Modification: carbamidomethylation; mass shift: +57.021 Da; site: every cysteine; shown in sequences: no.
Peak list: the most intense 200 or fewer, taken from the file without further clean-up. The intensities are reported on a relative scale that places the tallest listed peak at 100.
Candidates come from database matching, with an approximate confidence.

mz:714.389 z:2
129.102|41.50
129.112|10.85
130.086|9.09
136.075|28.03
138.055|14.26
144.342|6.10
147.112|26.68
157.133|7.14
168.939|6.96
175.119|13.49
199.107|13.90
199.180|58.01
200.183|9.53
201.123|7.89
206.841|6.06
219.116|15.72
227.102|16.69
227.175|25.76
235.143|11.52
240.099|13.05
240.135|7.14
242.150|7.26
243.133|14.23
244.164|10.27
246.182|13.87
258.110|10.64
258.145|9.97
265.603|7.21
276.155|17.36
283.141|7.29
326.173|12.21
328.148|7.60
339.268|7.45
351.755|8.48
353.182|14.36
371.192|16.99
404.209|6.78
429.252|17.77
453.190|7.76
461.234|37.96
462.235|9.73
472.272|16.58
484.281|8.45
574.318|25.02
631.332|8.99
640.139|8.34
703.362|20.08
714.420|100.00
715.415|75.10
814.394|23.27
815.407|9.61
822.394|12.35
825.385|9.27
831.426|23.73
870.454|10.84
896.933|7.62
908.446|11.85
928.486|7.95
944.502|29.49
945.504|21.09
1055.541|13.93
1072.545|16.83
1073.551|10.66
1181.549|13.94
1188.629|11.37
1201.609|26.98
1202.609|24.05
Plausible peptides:
  LLEQLQEIGQEK | confident
Modifications: none | Calculated mass: 1426.7668 Da | Bonds covered: 9 of 11 | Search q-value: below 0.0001 | Protein's organism: Homo sapiens | Precursor neutral mass: 1426.763 Da | Order taken from the database: E3-Q4
Fragment annotation:
147.112 → y1
276.155 → y2
404.209 → y3
461.234 → y4
574.318 → y5
703.362 → y6
831.426 → y7
944.502 → y8
1201.609 → y10
227.175 → b2
484.281 → b4
129.102 → y1-H2O
130.086 → y1-NH3
258.145 → y2-H2O
814.394 → y7-NH3
1055.541 → y9-NH3
199.180 → a2
240.099 → internal-EQ-H2O
242.150 → internal-QL
243.133 → internal-LE
258.110 → internal-EQ
353.182 → internal-LEQ-H2O
371.192 → internal-LEQ
200.183 → a2 M+1
462.235 → y4 M+1
945.504 → y8 M+1
1202.609 → y10 M+1

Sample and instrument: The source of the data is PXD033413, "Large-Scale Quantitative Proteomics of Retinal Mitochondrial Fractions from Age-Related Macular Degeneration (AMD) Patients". Sample source (organism): Homo sapiens. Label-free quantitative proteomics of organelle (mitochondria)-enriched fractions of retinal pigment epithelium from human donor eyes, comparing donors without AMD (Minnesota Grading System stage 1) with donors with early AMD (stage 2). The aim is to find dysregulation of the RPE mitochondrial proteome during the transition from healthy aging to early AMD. Recorded for this sample: material: retinal pigment epithelium, organelle-enriched fraction; clinical group: no AMD (Minnesota Grading System stage 1). Digestion: trypsin. The peptides were measured on Orbitrap Fusion Lumos.